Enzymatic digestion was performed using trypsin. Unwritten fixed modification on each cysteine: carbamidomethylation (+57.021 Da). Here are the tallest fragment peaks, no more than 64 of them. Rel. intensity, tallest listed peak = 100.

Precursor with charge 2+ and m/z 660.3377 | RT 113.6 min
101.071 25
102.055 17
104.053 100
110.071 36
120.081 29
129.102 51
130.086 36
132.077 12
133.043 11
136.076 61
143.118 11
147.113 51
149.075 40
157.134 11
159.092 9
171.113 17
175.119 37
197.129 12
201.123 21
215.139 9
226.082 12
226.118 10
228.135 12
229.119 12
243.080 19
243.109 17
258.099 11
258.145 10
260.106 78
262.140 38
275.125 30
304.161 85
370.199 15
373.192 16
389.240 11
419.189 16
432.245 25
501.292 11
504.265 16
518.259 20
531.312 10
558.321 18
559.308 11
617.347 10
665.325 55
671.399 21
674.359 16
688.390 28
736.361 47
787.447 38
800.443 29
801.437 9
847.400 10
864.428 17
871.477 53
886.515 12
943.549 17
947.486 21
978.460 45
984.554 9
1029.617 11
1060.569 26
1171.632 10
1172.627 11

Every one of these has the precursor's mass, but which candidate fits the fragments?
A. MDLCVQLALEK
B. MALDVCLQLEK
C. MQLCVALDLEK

Answer: C, MQLCVALDLEK.

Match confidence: firm, 99%
Peak labels: 147.113 y1 +K | 389.240 y3 +LE | 504.265 y4 +D | 617.347 y5 +L | 688.390 y6 +A | 787.447 y7 +V | 947.486 y8 +C | 1060.569 y9 +L | 260.106 b2 +MQ | 373.192 b3 +L | 129.102 y1-H2O | 130.086 y1-NH3 | 258.145 y2-H2O | 243.080 b2-NH3 | 101.071 Q immonium | 102.055 E immonium | 104.053 M immonium | 133.043 C(cam) immonium